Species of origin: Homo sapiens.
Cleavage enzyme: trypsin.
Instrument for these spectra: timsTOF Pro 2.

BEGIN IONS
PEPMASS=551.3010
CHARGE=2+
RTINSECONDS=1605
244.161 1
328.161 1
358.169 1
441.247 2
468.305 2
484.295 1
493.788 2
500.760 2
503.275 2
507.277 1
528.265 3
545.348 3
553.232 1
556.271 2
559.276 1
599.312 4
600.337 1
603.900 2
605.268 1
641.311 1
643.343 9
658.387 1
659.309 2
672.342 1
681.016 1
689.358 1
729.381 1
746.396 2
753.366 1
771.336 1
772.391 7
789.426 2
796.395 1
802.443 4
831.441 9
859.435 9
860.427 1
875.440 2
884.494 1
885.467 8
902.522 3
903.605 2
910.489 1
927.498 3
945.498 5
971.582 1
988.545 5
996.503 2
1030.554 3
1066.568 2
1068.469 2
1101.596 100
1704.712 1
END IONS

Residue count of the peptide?
The peptide is 9 residues long.

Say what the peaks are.
y4 = 545.35, y6 +ED = 789.43, y7 +I = 902.52, y8 +Q = 1030.55, b8 = 927.50, y5-NH3 = 643.34, y6-NH3 = 772.39, y7-H2O = 884.49, y7-NH3 = 885.47, y8-NH3++ = 507.28, b7-H2O = 753.37

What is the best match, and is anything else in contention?
1) AQIEDTLRR (99%)